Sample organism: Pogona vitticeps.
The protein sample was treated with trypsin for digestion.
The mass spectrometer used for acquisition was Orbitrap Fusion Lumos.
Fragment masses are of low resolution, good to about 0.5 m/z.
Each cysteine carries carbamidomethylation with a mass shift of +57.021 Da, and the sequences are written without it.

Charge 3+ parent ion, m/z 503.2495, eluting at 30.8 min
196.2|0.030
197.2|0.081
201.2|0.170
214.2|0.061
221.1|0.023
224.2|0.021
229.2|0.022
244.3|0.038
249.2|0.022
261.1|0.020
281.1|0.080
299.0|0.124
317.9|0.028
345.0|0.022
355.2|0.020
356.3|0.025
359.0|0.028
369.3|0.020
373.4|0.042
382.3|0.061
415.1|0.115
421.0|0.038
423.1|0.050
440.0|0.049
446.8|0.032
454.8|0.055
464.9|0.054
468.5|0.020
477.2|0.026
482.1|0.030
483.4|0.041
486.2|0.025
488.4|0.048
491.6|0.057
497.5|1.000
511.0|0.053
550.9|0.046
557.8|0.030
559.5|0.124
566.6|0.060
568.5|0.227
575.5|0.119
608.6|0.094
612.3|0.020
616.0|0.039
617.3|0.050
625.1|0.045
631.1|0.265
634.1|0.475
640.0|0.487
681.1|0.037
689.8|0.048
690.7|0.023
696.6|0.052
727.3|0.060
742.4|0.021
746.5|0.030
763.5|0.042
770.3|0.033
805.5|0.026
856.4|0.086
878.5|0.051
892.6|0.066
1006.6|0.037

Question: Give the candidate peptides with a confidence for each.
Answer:
1) QIMEQDEHPRPK (99%)

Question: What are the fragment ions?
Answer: 244.3 -> y2; 763.5 -> y6; 878.5 -> y7; 440.0 -> y7++; 1006.6 -> y8; 568.5 -> y9++; 634.1 -> y10++; 559.5 -> y9-H2O++; 355.2 -> b3-H2O; 612.3 -> b5-H2O; 856.4 -> b7-H2O; 214.2 -> a2

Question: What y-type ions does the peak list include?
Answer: y2, y6, y7, y8, y9 and y10.

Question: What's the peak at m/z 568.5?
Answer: m/z 568.5 is labelled y9++, which refers to the last 9 residues (EQDEHPRPK), charge 2+.

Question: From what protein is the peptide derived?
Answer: 3-ketoacyl-CoA thiolase, mitochondrial (ACAA2, A0A6J0VCB2), residues 215 to 226.